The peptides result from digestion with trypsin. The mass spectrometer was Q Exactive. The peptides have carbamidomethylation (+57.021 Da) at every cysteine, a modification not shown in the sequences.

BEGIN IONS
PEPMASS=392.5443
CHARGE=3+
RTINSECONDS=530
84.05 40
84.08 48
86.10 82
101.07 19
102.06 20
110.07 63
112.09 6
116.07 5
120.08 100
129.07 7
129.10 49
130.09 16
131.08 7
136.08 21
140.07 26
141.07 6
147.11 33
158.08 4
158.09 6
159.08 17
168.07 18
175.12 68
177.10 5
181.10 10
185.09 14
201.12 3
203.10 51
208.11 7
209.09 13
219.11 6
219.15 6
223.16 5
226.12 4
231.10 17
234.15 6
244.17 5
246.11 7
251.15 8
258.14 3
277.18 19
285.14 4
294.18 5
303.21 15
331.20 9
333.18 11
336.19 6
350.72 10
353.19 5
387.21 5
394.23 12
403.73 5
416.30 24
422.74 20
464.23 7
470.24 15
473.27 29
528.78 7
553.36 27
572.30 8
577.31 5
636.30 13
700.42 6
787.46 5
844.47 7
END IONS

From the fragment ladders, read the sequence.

In neutral form, the 3+ precursor at m/z 392.5443 has a mass of 1174.611 Da.

y ions read from the C-terminal end; the starting point is water plus a proton (19.018):
y1 175.12: +156.10 = R
y2 303.21: +128.09 = K
y3 416.30: +113.09 = L/I
y4 553.36: +137.06 = H
y5 700.42: +147.06 = F
y6 787.46: +87.04 = S
y7 844.47: +57.01 = G
The last y ion falls 331.15 short of MH+, which corresponds to a gap (residues unknown)

Sequence with mass gaps: [331.15]GSFHLKR. Any L could be I.

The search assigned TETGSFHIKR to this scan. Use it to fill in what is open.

The gap of 331.15 is TET, calculated 331.138.
Peptide mass: 1174.609 Da (calculated).

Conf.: secure, 99%
Peak assignments: 175.12 = y1 +R, 303.21 = y2 +K, 416.30 = y3 +I, 553.36 = y4 +H, 277.18 = y4^2, 700.42 = y5 +F, 350.72 = y5^2, 787.46 = y6 +S, 394.23 = y6^2, 844.47 = y7 +G, 422.74 = y7^2, 473.27 = y8^2 +T, 231.10 = b2 +TE, 158.09 = y1-NH3, 528.78 = y9-H2O^2, 203.10 = a2, 131.08 = int(TG-CO), 141.07 = int(TG-H2O), 159.08 = int(TG), 223.16 = int(HI-CO), 246.11 = int(TGS), 251.15 = int(HI), 285.14 = int(FH), 84.05 = immonium E-H2O, 84.08 = immonium K-NH3, 86.10 = immonium L/I, 102.06 = immonium E, 110.07 = immonium H, 112.09 = immonium R-NH3, 120.08 = immonium F